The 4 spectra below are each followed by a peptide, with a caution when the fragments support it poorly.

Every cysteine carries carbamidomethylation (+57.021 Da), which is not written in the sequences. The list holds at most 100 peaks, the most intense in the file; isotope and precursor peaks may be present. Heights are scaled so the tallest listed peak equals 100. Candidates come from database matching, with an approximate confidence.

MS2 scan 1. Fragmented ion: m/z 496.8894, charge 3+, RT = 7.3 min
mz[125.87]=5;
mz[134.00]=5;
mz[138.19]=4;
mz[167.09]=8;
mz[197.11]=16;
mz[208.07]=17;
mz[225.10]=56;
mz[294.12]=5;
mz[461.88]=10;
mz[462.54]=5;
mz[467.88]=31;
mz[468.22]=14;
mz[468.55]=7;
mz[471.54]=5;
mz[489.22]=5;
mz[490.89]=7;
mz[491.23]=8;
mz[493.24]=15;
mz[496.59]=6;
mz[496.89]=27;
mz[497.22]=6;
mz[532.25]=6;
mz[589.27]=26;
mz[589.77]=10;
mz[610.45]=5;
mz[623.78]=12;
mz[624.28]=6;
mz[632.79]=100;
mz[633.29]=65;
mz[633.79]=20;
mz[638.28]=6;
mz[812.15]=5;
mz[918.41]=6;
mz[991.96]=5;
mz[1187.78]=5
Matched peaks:
493.24 y5
532.25 y11++
589.27 y12++
632.79 y13++
467.88 y14+++
225.10 b2
918.41 y10-NH3
623.78 y13-H2O++
294.12 b3-H2O
197.11 a2
490.89 prec-H2O+++
496.89 prec+++
491.23 prec-H2O+++ M+1
497.22 prec+++ M+1
589.77 y12++ M+1
624.28 y13-H2O++ M+1
633.29 y13++ M+1
633.79 y13++ M+2
Candidate peptides: {"SHSNQGGGRN(+0.98)GSSSR": "highly likely"}
Mods: deamidation on N10
Theoretical neutral mass: 1487.6461 Da
Precursor neutral mass: 1487.646 Da
Order not shown by the fragments: Q5-N10, G11-R15

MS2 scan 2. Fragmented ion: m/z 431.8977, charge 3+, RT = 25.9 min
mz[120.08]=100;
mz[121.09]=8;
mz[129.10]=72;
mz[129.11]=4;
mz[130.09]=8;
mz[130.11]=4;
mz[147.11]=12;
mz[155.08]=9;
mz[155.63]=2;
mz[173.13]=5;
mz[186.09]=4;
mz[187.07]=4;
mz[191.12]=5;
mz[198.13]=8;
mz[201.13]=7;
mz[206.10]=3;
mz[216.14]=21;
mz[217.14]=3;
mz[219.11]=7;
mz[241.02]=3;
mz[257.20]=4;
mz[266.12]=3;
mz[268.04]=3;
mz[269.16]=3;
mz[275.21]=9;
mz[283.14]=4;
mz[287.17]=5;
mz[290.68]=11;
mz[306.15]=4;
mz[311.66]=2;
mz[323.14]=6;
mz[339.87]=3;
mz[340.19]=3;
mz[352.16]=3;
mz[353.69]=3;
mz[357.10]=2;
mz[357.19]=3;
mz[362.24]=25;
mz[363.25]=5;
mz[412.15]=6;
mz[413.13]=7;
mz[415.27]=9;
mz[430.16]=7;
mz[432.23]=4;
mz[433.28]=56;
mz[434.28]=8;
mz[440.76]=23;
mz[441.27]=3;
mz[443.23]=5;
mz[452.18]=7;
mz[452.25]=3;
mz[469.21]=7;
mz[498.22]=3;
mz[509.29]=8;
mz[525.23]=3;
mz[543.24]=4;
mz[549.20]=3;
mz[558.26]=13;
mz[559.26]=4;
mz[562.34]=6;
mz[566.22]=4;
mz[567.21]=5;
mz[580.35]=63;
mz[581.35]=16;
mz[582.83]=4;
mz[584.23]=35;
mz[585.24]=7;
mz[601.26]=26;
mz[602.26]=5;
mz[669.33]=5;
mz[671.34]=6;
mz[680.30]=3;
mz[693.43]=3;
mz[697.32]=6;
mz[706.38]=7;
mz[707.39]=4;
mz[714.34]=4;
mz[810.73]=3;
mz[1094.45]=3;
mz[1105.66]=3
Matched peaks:
147.11 y1
275.21 y2
362.24 y3
217.14 y4++
580.35 y5
290.68 y5++
693.43 y6
357.19 b3
601.26 b5
714.34 b6
129.10 y1-H2O
130.09 y1-NH3
257.20 y2-H2O
415.27 y4-H2O
562.34 y5-H2O
283.14 b2-NH3
469.21 b4-NH3
584.23 b5-NH3
697.32 b6-NH3
186.09 QG internal
187.07 GE internal
191.12 FA-CO internal
198.13 SK-H2O internal
216.14 SK internal
219.11 FA internal
269.16 ASK-H2O internal
287.17 ASK internal
306.15 FAS internal
430.16 QGED internal
120.08 Imm-F
121.09 Imm-F M+1
130.11 y1-H2O M+1
363.25 y3 M+1
581.35 y5 M+1
585.24 b5-NH3 M+1
602.26 b5 M+1
Candidate peptides: {"(+43.01)-KQGEDIFASKK": "highly likely"}
Mods: carbamylation on the N-terminus
Theoretical neutral mass: 1292.6725 Da
Precursor neutral mass: 1292.671 Da
Order not shown by the fragments: K1-G3, E4-D5

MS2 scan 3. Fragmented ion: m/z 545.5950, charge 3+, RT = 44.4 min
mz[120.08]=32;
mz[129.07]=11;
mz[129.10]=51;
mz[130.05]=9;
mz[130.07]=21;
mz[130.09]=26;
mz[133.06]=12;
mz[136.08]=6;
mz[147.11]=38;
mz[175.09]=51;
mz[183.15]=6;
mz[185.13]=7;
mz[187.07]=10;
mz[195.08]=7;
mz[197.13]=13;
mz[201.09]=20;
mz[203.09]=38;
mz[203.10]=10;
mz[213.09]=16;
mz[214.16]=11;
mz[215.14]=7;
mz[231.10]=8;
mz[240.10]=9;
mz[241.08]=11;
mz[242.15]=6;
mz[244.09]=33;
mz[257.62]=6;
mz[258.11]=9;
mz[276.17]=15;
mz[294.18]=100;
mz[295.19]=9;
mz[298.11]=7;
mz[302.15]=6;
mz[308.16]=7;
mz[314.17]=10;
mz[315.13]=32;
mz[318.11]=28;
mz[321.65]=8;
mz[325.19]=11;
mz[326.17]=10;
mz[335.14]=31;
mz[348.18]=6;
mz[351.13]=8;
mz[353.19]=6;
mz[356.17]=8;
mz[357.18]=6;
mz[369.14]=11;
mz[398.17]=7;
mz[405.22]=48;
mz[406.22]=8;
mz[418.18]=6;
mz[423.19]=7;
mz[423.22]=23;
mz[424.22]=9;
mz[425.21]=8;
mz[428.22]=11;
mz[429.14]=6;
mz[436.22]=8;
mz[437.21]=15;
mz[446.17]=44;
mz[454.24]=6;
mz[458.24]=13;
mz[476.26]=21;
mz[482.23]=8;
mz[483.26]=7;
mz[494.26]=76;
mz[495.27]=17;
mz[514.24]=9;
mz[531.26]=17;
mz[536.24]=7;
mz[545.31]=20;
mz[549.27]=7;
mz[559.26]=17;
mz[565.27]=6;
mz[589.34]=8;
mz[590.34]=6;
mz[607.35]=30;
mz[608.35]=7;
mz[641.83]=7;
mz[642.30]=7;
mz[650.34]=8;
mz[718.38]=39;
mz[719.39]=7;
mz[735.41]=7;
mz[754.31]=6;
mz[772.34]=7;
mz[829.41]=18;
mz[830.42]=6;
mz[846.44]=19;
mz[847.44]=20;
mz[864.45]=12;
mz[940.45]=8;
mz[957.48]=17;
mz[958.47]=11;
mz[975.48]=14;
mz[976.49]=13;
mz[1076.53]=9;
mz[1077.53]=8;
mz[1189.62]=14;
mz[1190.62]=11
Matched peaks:
147.11 y1
294.18 y2
423.22 y3
494.26 y4
607.35 y5
735.41 y6
864.45 y7
975.48 y8
1076.53 y9
1189.62 y10
203.09 b2
318.11 b3
446.17 b4
559.26 b5
129.10 y1-H2O
130.09 y1-NH3
276.17 y2-H2O
405.22 y3-H2O
476.26 y4-H2O
589.34 y5-H2O
718.38 y6-NH3
846.44 y7-H2O
957.48 y8-H2O
650.34 y11-H2O++
429.14 b4-NH3
642.30 b6-H2O
754.31 b7-NH3
175.09 a2
418.18 a4
531.26 a5
185.13 IA internal
187.07 AD internal
195.08 TE(-18.01)-H2O internal
197.13 LT-H2O internal
201.09 AE internal
213.09 TE(-18.01) internal
214.16 QL-CO internal
215.14 LT internal
240.10 EQ-H2O internal
241.08 E(-18.01)E internal
242.15 QL internal
244.09 DQ internal
258.11 EQ internal
308.16 LTE(-18.01)-H2O internal
314.17 IAE internal
315.13 ADQ internal
326.17 LTE(-18.01) internal
351.13 E(-18.01)EQ-H2O internal
357.18 DQL internal
369.14 E(-18.01)EQ internal
428.22 ADQL internal
454.24 QLTE(-18.01) internal
482.23 E(-18.01)EQI internal
120.08 Imm-F
295.19 y2 M+1
406.22 y3-H2O M+1
495.27 y4 M+1
590.34 y5-H2O M+1
608.35 y5 M+1
719.39 y6-NH3 M+1
976.49 y8 M+1
1077.53 y9 M+1
1190.62 y10 M+1
Candidate peptides: {"MADQLTE(-18.01)EQIAEFK": "more likely than not", "MADQLTEE(-18.01)QIAEFK": "less likely"}
Same sequence; the site is what is uncertain.
Precursor neutral mass: 1633.763 Da

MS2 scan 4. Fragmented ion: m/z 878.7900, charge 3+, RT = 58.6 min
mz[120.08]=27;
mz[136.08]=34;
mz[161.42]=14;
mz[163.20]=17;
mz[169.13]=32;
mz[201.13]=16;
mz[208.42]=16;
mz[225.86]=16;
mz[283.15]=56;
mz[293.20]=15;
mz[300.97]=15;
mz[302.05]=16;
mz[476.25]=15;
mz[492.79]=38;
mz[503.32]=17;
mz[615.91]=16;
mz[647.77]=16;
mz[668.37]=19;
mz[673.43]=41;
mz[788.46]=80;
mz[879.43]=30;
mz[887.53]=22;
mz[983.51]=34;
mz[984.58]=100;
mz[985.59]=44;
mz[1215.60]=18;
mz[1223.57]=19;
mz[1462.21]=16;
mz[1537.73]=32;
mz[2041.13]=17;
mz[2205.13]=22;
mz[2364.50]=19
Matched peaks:
503.32 y5
673.43 y7
788.46 y8
887.53 y9
984.58 y10
492.79 y10++
1537.73 b13
283.15 a2
201.13 SL internal
668.37 PKVDLD internal
120.08 Imm-F
136.08 Imm-Y
985.59 y10 M+1
Candidate peptides: {"FYEDPKVDLDSLDIPVN(+0.98)AVATALK": "highly likely"}
Mods: deamidation on N17
Theoretical neutral mass: 2633.3476 Da
Precursor neutral mass: 2633.348 Da
Order not shown by the fragments: F1-D13, A18-V19, A20-K24

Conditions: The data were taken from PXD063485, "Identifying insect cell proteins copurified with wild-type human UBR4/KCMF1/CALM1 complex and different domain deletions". Material from Trichoplusia ni was analysed. Sample conditions: strain: High Five cells; material: purified recombinant human UBR4/KCMF1/CALM1 complex with copurified insect proteins; extract: HisTrap affinity and size-exclusion purification. Protease: trypsin. Acquisition: HCD on Orbitrap Exploris 480.